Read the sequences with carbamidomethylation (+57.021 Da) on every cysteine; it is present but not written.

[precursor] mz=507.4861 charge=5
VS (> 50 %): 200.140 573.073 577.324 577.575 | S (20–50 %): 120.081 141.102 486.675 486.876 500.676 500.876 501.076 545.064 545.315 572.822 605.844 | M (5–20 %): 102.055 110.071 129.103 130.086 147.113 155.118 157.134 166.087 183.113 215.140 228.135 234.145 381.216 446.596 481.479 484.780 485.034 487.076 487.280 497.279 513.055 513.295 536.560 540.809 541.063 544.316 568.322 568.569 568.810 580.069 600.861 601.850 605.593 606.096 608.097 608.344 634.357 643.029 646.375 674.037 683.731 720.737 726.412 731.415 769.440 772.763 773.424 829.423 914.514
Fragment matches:
147.11 → y1+ +K
234.15 → y2+ +S
381.22 → y3+ +F
634.36 → y6+ +PGV
731.42 → y7+ +P
544.32 → y10++ +SRI
600.86 → y11++ +I
446.60 → y12+++ +H
726.41 → y13++ +N
683.73 → y18+++
769.44 → y20+++ +EQ
228.14 → b2+ +NL
129.10 → y1-H2O+
130.09 → y1-NH3+
200.14 → a2+
102.06 → immonium E
110.07 → immonium H
120.08 → immonium F
Leading candidate: NLEQLRLSQNHISRIPPGVFSK - 99%
PTMs: none
Formula: C112H185N35O32
Monoisotopic mass: 2532.3925 Da
Explained intensity: 24%
Bond coverage: 11 of 21
Protein match: Prolargin (PRELP, P51888)
Taxon: Homo sapiens
Stretches of unproven order: N1-L2, E3-Q4, L5-Q9, S13-I15, P17-V19

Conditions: Species: Homo sapiens. The peptides result from digestion with trypsin. These are HCD spectra.